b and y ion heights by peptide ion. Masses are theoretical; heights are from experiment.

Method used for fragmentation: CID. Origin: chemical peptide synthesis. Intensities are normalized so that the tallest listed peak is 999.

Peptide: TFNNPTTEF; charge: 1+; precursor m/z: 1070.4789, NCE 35
905.400  999 = b8
594.277  949 = y5
776.357  250 = b7
708.320  190 = y6
822.363  130 = y7
675.310  120 = b6
477.209  60 = b4
396.177  40 = y3
574.262  30 = b5
969.431  10 = y8

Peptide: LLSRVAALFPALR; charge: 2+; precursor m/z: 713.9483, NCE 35
971.604  999 = b9
858.520  821 = y8
957.588  733 = y9
1252.778  511 = b12
787.482  444 = y7
824.535  444 = b8
456.293  422 = y4
603.361  377 = y5
1139.693  311 = b11
470.309  289 = b4
657.406  289 = y12++
600.864  266 = y11++
557.348  155 = y10++
569.377  155 = b5
534.832  111 = b10++
640.414  111 = b6
227.175  89 = b2
626.892  89 = b12++
288.203  67 = y2
486.305  67 = b9++
570.350  67 = b11++
716.445  67 = y6
314.207  44 = b3
358.726  44 = y6++
359.240  44 = y3
1068.656  44 = b10
1113.689  44 = y10
356.229  22 = b7++
412.771  22 = b8++
429.763  22 = y8++
1200.721  22 = y11

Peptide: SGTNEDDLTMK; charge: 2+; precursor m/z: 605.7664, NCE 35
722.339  999 = y6
533.740  699 = y9++
851.382  649 = y7
965.424  624 = y8
379.201  500 = y3
492.285  350 = y4
489.194  325 = b5
278.153  250 = y2
562.250  250 = y10++
832.332  175 = b8
1064.420  125 = b10
246.108  100 = b3
483.216  100 = y8++
719.248  100 = b7
933.380  100 = b9
360.151  75 = b4
1066.472  75 = y9
361.673  50 = y6++
304.160  25 = y5++
426.194  25 = y7++

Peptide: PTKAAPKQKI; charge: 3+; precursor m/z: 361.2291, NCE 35
342.724  999 = y6++
283.668  963 = b6++
492.814  464 = y9++
475.793  446 = b9++
307.205  375 = y5++
442.290  339 = y8++
398.240  178 = b4
347.716  107 = b7++
755.477  89 = y7
378.242  71 = y7++
469.277  71 = b5
199.108  54 = b2
258.679  54 = y4++
132.102  36 = y1
260.197  36 = y2
388.255  36 = y3
613.403  36 = y5
694.425  18 = b7
822.483  18 = b8